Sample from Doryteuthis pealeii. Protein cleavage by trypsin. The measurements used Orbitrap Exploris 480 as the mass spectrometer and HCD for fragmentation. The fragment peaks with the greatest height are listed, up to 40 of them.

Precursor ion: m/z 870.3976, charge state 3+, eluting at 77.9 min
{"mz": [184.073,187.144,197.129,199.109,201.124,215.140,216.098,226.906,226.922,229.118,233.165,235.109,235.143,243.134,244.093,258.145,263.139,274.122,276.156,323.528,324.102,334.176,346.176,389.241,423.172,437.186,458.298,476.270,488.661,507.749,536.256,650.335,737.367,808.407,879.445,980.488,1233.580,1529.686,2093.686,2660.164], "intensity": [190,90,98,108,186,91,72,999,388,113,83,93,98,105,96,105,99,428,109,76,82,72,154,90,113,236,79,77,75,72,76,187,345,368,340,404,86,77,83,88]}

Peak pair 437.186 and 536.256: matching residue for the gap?
Observed 99.070, residue mass 99.068, matched to valine (V).

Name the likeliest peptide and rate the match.
LC[+57.0215]YVALDFDQEM[+15.9949]QTAASSSSLEK
Confidence: 99%
Runners-up: none

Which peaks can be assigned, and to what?
y2+ (276.156), y3+ (389.241), y4+ (476.270), y6+ (650.335), y7+ (737.367), y8+ (808.407), y9+ (879.445), y10+ (980.488), b2+ (274.122), b3+ (437.186), b4+ (536.256), y2-H2O+ (258.145), internal-SL (201.124), internal-LE-CO (215.140), internal-DQ-CO (216.098), internal-LD (229.118), internal-YV-CO (235.143), internal-LE (243.134), internal-DQ (244.093), internal-YV (263.139), internal-C[+57.0215]Y (324.102), internal-YVA (334.176), internal-C[+57.0215]YV (423.172)

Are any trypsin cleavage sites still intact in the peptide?
It has none.

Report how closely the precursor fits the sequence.
That is an error of +1.4 ppm, since the calculated m/z is 870.3964.